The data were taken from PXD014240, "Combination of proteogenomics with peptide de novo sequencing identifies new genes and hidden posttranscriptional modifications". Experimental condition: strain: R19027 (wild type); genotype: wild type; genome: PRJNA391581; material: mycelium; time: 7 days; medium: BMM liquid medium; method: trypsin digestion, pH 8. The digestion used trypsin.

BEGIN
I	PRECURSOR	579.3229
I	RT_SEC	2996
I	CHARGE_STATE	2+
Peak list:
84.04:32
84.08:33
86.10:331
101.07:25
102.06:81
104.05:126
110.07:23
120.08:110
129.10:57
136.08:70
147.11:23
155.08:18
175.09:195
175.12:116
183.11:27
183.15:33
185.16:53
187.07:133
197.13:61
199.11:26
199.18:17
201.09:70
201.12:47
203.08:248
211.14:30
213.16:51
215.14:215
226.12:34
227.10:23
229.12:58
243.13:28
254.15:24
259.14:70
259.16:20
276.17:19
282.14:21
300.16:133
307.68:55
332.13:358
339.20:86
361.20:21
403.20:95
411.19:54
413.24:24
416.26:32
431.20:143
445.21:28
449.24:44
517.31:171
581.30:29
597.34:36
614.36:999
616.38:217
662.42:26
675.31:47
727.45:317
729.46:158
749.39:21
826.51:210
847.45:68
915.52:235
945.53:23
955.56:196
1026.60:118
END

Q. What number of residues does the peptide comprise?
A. 10 amino acid residues.

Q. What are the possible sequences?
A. MAEVIPQLTR, 99%

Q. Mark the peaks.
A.
  84.04 immonium E-H2O
  86.10 immonium L/I
  101.07 immonium Q
  102.06 immonium E
  104.05 immonium M
  175.09 a2
  175.12 y1
  183.15 internal IP-CO
  185.16 internal VI-CO
  197.13 internal LT-H2O
  201.09 internal AE
  201.12 internal EV-CO
  203.08 b2
  211.14 internal IP
  213.16 internal VI
  215.14 internal LT
  226.12 internal PQ
  229.12 internal EV
  259.14 y2-NH3
  276.17 y2
  307.68 y5^2
  332.13 b3
  339.20 internal IPQ
  403.20 a4
  413.24 internal AEVI
  431.20 b4
  517.31 y4
  597.34 y5-NH3
  614.36 y5
  727.45 y6
  826.51 y7
  955.56 y8
  1026.60 y9
Probably co-isolated: EIGEIVTAVAR (2+, m/z 579.33): b2 243.13, b3 300.16, y4 416.26, y6 616.38, y7 729.46, y9 915.52